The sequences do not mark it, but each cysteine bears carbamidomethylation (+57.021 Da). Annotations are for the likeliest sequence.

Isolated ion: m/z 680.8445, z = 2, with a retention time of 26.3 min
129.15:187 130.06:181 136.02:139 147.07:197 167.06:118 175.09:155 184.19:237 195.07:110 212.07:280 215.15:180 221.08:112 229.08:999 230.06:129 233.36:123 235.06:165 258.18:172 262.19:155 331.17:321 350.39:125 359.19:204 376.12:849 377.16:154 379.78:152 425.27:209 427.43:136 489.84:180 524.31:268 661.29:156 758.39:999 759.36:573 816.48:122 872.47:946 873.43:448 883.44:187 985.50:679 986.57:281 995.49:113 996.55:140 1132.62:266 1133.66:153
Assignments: 175.09 is y1; 262.19 is y2; 425.27 is y3; 524.31 is y4; 661.29 is y5; 331.17 is y5++; 758.39 is y6; 379.78 is y6++; 872.47 is y7; 985.50 is y8; 1132.62 is y9; 229.08 is b2; 376.12 is b3; 212.07 is b2-NH3; 359.19 is b3-NH3; 136.02 is imm Y; 377.16 is b3 iso1; 759.36 is y6 iso1; 873.43 is y7 iso1; 986.57 is y8 iso1; 1133.66 is y9 iso1
Top hit: NNFINPHVYSR 0.99
Mods: none
Monoisotopic mass: 1359.6684 Da
Mass error: +4.5 ppm
Bond coverage: 9 of 10
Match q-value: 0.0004
Residues whose order the peaks leave open: none

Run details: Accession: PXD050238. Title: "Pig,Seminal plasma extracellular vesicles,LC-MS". Species of origin: Sus scrofa domesticus. Experimental condition: strain: Yorkshire; material: seminal plasma extracellular vesicles; extract: ultracentrifugation-isolated vesicles, urea lysis, FASP trypsin digest. The digestion used trypsin. MS2 spectra: HCD, acquired on Orbitrap Fusion. Fragment tolerance: 0.5 m/z.